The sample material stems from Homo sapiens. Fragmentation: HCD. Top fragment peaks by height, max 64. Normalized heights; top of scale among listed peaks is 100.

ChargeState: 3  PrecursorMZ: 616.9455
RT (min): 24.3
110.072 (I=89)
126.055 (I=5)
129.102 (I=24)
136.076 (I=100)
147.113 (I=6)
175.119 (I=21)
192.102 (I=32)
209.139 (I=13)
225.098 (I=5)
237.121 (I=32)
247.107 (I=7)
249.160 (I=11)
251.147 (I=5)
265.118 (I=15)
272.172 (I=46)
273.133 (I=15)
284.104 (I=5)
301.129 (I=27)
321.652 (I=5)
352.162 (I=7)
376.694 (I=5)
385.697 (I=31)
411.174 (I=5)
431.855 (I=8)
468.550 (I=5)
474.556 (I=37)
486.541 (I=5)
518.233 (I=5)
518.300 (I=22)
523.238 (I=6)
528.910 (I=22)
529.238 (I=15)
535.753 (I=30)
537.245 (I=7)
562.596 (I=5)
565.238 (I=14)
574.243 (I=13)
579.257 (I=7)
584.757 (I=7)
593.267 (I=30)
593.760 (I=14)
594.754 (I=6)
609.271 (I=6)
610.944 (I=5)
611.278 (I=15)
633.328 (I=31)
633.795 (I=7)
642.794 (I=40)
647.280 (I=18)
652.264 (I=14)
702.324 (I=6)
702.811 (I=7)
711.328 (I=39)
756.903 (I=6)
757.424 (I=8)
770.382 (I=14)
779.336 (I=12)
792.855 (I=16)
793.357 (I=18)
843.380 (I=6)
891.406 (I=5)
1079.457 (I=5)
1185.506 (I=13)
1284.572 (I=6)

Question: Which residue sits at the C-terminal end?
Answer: Lysine, K.

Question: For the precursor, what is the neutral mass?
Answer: Evaluating 3 × (m/z − 1.00728) gives 1847.815 Da.

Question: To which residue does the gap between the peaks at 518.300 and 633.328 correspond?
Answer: A gap of 115.028 fits aspartate (D), residue mass 115.027.

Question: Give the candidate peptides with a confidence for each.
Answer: {"YTYHVDANDHDQSRK": "99%"}

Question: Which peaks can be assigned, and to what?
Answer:
147.113 → y1
518.300 → y4
633.328 → y5
770.382 → y6
385.697 → y6++
535.753 → y9++
1185.506 → y10
593.267 → y10++
1284.572 → y11
642.794 → y11++
711.328 → y12++
474.556 → y12+++
792.855 → y13++
528.910 → y13+++
843.380 → y14++
265.118 → b2
565.238 → b4
779.336 → b6
1079.457 → b9
129.102 → y1-H2O
251.147 → y4-NH3++
376.694 → y6-H2O++
584.757 → y10-NH3++
633.795 → y11-H2O++
702.324 → y12-H2O++
702.811 → y12-NH3++
247.107 → b2-H2O
237.121 → a2
537.245 → a4
610.944 → parent-H2O+++
611.278 → parent-NH3+++
273.133 → YH-CO internal
301.129 → YH internal
352.162 → HVD internal
110.072 → imm(H)
136.076 → imm(Y)
793.357 → y13++ M+1